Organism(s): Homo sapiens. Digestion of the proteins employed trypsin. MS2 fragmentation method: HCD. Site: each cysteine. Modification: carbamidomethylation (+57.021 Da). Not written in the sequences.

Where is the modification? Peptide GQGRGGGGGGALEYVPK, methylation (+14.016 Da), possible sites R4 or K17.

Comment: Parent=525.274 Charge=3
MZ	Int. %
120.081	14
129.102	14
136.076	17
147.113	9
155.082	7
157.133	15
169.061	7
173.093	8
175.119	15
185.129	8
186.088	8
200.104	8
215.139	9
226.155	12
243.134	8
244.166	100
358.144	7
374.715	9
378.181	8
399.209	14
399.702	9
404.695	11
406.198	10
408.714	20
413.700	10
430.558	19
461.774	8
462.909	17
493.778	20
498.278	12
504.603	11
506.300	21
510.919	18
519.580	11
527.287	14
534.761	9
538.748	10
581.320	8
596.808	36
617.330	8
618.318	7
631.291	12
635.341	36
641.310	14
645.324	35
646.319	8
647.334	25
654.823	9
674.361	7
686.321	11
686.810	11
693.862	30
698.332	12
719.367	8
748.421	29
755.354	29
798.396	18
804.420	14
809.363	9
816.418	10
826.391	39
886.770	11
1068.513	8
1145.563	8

Ion evidence (y2 at 244.166, y5 at 635.341 and b11 at 826.391) fits R4, not K17. Assigned site R4: GQGR[Methyl]GGGGGGALEYVPK.

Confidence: confident, 99%
Peak assignments: y1-H2O at 129.102, imm. Y at 136.076, y1 at 147.113, internal AL-CO at 157.133, b2-NH3 at 169.061, internal AL at 185.129, b2 at 186.088, internal LE-CO at 215.139, y2-H2O at 226.155, internal LE at 243.134, y2 at 244.166, y6^2 at 374.715, b10^2 at 378.181, b11-H2O^2 at 404.695, internal LEY at 406.198, b11^2 at 413.700, y4 at 506.300, b13^2 at 534.761, y5-H2O at 617.330, y5-NH3 at 618.318, y5 at 635.341, b8 at 641.310, b9 at 698.332, y6 at 748.421, b10 at 755.354, a11 at 798.396, b11-NH3 at 809.363, b11 at 826.391, b13 at 1068.513